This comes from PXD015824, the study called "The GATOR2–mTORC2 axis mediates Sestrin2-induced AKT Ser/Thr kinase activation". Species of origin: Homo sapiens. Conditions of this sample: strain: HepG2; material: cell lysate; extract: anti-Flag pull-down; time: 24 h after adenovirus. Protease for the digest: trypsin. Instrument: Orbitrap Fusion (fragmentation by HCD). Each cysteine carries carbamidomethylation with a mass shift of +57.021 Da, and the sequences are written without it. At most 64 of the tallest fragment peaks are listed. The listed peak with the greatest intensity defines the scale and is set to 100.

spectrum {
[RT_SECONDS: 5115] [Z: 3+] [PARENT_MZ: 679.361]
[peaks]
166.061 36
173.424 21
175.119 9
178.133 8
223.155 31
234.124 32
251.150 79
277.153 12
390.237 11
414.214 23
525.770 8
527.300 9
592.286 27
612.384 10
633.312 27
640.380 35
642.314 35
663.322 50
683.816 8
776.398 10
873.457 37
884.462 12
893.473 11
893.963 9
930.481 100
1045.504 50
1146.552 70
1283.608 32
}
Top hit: not identified
Precursor neutral mass: 2035.061 Da